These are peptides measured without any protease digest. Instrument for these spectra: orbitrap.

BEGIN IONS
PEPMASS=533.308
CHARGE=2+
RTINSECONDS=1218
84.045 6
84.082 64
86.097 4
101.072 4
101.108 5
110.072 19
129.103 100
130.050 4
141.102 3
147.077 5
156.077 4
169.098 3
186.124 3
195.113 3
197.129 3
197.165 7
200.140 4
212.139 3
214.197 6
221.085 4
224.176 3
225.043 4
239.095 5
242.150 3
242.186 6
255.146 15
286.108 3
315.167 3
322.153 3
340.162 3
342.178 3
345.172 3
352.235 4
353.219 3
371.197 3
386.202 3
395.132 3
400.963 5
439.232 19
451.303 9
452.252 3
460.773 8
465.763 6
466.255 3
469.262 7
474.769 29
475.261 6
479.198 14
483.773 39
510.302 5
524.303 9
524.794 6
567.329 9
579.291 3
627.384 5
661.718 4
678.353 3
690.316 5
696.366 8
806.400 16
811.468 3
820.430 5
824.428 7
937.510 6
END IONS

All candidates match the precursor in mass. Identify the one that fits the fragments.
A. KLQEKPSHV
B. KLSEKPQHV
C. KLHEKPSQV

A. Matched fragment ions of the b and y series: 12 for A, 7 for B and 5 for C.

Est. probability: 99%
Explained peaks: 255.146 y2 +HV; 342.178 y3 +S; 439.232 y4 +P; 567.329 y5 +K; 696.366 y6 +E; 824.428 y7 +Q; 937.510 y8 +L; 469.262 y8++; 242.186 b2 +KL; 627.384 b5 +QEK; 811.468 b7 +PS; 474.769 b8++ +H; 678.353 y6-H2O; 224.176 b2-H2O; 352.235 b3-H2O; 353.219 b3-NH3; 465.763 b8-H2O++; 466.255 b8-NH3++; 101.108 a1; 524.303 p-H2O++; 524.794 p-NH3++; 322.153 int. PSH; 386.202 int. QEK; 84.045 immonium E-H2O; 84.082 immonium K-NH3; 86.097 immonium L/I; 101.072 immonium Q; 110.072 immonium H